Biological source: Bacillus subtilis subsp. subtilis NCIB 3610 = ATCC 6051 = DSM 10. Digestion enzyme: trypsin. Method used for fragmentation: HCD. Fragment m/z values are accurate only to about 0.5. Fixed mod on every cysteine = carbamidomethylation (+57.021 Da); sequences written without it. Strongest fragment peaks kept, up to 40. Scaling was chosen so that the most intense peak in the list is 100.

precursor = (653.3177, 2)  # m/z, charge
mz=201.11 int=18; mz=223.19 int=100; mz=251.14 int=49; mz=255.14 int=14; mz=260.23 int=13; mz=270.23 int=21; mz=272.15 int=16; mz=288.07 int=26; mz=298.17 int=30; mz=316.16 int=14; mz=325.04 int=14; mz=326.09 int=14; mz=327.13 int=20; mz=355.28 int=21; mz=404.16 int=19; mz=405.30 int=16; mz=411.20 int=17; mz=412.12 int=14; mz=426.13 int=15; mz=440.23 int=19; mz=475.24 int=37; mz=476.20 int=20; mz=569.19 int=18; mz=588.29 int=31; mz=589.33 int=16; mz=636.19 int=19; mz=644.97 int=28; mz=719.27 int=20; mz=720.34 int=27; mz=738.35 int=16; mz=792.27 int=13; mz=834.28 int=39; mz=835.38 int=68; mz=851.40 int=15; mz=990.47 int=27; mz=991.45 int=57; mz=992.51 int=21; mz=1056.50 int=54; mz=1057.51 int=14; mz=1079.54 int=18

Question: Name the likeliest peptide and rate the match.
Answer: EWGVDMLAAGTR (prob. 0.99)

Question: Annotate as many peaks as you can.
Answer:
404.16: y4
475.24: y5 +A
588.29: y6 +L
719.27: y7 +M
834.28: y8 +D
990.47: y10 +GV
298.17: b2-H2O
569.19: b5-H2O
288.07: a2
316.16: b2 or y3-NH3
589.33: y6 M+1

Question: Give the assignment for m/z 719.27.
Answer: At m/z 719.27: y7, corresponding to the last 7 residues (MLAAGTR), charge 1+.

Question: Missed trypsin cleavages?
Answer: No missed sites.

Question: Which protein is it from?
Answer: Uncharacterized aminotransferase YcbU (ycbU, P42253), residues 195 to 206.